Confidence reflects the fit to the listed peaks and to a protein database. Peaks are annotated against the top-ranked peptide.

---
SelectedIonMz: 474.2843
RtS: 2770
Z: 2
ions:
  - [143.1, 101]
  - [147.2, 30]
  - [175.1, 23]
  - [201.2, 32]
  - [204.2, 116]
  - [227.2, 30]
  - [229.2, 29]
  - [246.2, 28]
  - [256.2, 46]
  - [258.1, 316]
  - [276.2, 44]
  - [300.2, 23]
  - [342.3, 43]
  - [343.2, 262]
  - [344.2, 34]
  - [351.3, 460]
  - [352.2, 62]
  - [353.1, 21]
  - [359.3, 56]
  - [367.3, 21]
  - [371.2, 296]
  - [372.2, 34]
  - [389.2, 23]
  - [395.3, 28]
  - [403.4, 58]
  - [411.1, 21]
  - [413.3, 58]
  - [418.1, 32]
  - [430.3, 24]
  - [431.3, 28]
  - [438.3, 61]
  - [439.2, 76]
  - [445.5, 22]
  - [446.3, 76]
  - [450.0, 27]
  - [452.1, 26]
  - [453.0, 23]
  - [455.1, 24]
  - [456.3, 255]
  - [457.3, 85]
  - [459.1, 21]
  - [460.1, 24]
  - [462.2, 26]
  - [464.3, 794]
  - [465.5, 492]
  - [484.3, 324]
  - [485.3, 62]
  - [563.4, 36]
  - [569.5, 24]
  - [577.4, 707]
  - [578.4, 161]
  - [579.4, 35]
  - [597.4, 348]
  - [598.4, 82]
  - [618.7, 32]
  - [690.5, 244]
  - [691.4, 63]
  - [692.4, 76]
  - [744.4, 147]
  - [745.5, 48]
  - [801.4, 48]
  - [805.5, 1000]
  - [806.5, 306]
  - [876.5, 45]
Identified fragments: y1 = 147.2; y2 = 204.2; y3 = 351.3; y4 = 464.3; y5 = 577.4; y6 = 690.5; y7 = 805.5; y8 = 876.5; b2 = 143.1; b3 = 258.1; b4 = 371.2; b5 = 484.3; b6 = 597.4; b7 = 744.4; b8 = 801.4; y4-H2O = 446.3; a4 = 343.2; a5 = 456.3; y3 isotope = 352.2; b4 isotope = 372.2; b5 isotope = 485.3; y5 isotope = 578.4; b6 isotope = 598.4; y6 isotope = 691.4; b7 isotope = 745.5; y7 isotope = 806.5
Putative peptide: AADLLIFGK
Posterior probability: 0.99
Alternatives: nothing close
PTMs: none
Formula: C45H74N10O12
Mass error: +5.6 ppm
Explained intensity: 78%
Bonds covered: 8 of 8
Precursor neutral mass: 946.554 Da
Stretches of unproven order: none

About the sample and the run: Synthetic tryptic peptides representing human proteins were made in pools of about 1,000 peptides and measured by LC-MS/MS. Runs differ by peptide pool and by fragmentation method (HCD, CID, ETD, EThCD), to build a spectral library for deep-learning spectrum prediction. Experimental condition: run type: standard; material: synthetic tryptic peptide pool. Data were collected with CID fragmentation on Orbitrap Fusion ETD. Fragment tolerance: 0.5 m/z. Origin: chemical peptide synthesis.